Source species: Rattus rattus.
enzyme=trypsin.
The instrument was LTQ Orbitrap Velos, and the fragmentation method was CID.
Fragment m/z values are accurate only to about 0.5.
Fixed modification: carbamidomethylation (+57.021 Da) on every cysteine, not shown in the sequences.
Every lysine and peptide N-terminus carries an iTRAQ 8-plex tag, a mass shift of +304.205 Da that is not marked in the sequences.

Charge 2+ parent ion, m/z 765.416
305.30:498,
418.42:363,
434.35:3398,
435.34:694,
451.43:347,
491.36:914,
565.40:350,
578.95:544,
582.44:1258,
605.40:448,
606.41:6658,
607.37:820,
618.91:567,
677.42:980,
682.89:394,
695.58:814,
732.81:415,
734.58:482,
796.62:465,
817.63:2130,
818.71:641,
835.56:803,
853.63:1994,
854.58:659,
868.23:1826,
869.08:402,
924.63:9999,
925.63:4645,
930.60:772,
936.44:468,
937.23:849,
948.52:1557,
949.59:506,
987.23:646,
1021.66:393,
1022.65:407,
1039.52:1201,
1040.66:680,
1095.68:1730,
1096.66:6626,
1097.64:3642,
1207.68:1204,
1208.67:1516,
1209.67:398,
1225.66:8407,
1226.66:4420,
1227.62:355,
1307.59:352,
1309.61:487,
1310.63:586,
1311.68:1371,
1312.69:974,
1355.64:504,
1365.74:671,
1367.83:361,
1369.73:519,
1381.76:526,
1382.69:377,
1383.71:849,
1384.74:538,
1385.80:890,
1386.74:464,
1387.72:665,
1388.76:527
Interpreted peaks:
* 435.34 = y3
* 582.44 = y4
* 695.58 = y5
* 796.62 = y6
* 853.63 = y7
* 924.63 = y8
* 1039.52 = y9
* 1096.66 = y10
* 434.35 = b1
* 491.36 = b2
* 606.41 = b3
* 677.42 = b4
* 734.58 = b5
* 948.52 = b7
* 1095.68 = b8
* 1208.67 = b9
* 305.30 = y2-NH3
* 565.40 = y4-NH3
* 1021.66 = y9-H2O
* 1022.65 = y9-NH3
* 817.63 = b6-H2O
* 930.60 = b7-H2O
* 835.56 = b6 or y7-H2O
* 607.37 = b3 isotope
* 818.71 = b6-H2O isotope
* 854.58 = y7 isotope
* 925.63 = y8 isotope
* 949.59 = b7 isotope
* 1040.66 = y9 isotope
* 1097.64 = y10 isotope
* 1209.67 = b9 isotope
Putative peptide: EGDAGTIFLFR (99%)
Modified residues: only the fixed ones | Molecular formula: C63[13C]7H108N17[15N]O20 | Intensity explained: 64% | Bonds covered: 9 of 10 | Source protein: DUF155 domain-containing protein (Rmnd1, Q1W176) | Location: 221-231 | Observed mass: 1528.817 Da | Stretches of unproven order: F10-R11